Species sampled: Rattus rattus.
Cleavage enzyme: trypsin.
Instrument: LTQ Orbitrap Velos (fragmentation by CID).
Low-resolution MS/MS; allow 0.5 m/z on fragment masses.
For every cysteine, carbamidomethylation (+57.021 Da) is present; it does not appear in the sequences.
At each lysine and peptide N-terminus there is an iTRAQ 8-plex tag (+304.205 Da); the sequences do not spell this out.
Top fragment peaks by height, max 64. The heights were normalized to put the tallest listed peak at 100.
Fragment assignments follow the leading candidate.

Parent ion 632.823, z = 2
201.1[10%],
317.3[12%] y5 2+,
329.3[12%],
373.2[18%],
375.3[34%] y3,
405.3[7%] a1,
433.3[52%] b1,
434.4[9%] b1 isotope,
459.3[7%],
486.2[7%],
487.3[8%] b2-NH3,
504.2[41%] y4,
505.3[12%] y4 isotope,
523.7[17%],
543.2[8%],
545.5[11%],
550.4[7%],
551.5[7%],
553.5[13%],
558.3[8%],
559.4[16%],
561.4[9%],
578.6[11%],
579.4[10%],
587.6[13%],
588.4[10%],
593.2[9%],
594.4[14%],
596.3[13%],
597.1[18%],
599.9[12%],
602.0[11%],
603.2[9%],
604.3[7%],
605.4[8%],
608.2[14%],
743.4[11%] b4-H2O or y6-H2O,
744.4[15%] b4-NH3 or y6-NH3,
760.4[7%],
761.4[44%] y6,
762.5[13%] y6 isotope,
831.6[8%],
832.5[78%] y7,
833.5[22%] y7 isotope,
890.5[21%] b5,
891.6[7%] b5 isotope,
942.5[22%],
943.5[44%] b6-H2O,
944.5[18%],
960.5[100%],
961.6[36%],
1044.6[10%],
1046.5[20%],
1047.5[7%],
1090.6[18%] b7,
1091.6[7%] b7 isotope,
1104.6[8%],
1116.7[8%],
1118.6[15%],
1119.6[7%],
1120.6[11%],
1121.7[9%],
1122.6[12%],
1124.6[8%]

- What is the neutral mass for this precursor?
  1263.631 Da, where the mass equals 2 times (m/z − 1.00728).

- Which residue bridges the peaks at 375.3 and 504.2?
  The difference is 128.9, which corresponds to glutamate (E), residue mass 129.0.

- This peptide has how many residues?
  The peptide is 8 residues long.

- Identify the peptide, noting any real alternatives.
  QAQEEAER - confident, 99%

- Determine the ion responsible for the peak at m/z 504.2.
  Peak m/z 504.2 -> y4: the last 4 residues (EAER), charge 1+.

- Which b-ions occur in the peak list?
  b1, b5 and b7.

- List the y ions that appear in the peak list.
  y3, y4, y5, y6 and y7.

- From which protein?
  Plectin (Plec, P30427, Rattus norvegicus), residues 1631 to 1638.